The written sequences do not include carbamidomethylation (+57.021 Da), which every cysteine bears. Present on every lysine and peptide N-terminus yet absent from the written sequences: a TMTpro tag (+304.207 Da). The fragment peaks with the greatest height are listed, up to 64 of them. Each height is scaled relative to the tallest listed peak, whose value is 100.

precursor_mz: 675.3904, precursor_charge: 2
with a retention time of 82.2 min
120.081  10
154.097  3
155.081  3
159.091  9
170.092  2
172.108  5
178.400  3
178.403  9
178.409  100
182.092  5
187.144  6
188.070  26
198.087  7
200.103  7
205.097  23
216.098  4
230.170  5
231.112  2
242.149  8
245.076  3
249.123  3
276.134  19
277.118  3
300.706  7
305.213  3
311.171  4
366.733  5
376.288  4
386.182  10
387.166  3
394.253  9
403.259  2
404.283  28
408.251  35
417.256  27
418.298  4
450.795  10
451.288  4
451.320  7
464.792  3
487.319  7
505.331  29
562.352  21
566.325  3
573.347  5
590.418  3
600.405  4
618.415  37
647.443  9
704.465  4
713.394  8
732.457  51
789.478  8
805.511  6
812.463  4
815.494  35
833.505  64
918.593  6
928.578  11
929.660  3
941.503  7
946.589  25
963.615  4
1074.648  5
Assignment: VTLNTLQAW
Confidence: almost certain, 99%
PTMs: only the fixed ones | Molecular formula: C56[13C]7H101N13[15N]2O17 | Calculated mass: 1348.7675 Da | Mass error: -1.0 ppm | Bond coverage: 8 of 8 | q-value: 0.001 | Peptide ends: one end was not made by the enzyme | Residues the ladder does not order: none
Matched peaks: 159.091 is immonium W, 172.108 is QA-CO internal, 198.087 is NT-H2O internal, 200.103 is QA internal, 205.097 is y1+, 216.098 is NT internal, 242.149 is LQ internal, 276.134 is y2+, 305.213 is intact tag, 376.288 is a1+, 386.182 is y3-H2O+, 387.166 is y3-NH3+, 404.283 is b1+, 487.319 is b2-H2O+, 505.331 is b2+, 590.418 is a3+, 600.405 is b3-H2O+, 618.415 is b3+, 704.465 is a4+, 732.457 is b4+, 805.511 is a5+, 815.494 is b5-H2O+, 833.505 is b5+, 918.593 is a6+, 928.578 is b6-H2O+, 946.589 is b6+, 1074.648 is b7+

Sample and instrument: The sample comes from Homo sapiens. Sample conditions: strain: HCT116; material: cell lysate; extract: soluble fraction after 48-58 °C heat gradient; multiplexed treatments: water control, O-acetyl-ADP-ribose, ADP-ribose, nicotinamide, NAD, AMP (1 mM each). The proteins had been digested by trypsin. Measured on Orbitrap Fusion Lumos (HCD).